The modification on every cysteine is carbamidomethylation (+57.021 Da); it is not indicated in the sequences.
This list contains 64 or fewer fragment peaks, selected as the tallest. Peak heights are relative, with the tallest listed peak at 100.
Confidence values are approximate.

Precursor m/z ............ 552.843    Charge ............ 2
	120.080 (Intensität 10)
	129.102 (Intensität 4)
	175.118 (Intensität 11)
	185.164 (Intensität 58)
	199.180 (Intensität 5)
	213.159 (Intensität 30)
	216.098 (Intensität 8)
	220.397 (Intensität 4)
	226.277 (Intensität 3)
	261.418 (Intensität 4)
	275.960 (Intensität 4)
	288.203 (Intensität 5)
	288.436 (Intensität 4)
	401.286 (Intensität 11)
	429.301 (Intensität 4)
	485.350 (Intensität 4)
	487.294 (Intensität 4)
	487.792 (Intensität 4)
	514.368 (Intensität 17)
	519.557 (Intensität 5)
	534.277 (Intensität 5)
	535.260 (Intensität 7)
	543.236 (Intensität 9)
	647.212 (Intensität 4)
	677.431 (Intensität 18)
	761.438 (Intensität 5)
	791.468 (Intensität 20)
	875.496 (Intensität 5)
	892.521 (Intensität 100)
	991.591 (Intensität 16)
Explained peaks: y1 +R (175.118) | y2 +L (288.203) | y3 +L (401.286) | y4 +I (514.368) | y5 +Y (677.431) | y6 +N (791.468) | y7 +T (892.521) | y8 +V (991.591) | b2 +IV (213.159) | y7-NH3 (875.496) | y8-H2O^2 (487.294) | y8-NH3^2 (487.792) | a2 (185.164) | internal-TN (216.098)
Best match: IVTNYILLR
Probability: 99%
Close rivals: -
Chemical formula: C52H89N13O13; Calculated monoisotopic mass: 1103.6703 Da; Matched intensity: 79%; Source protein: Neprilysin-1 (nep-1, Q18673); Position in protein: 369-377; Measured neutral mass: 1103.671 Da; Stretches of unproven order: none

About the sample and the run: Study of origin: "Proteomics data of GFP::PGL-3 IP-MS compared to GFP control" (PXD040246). The sample under study is from Caenorhabditis elegans. Sample details: material: embryos; treatment: heat stress (26 °C); extract: GFP-Trap immunoprecipitation. Enzymatic digestion was performed using trypsin. Fragmentation: HCD; instrument: Orbitrap Exploris 480.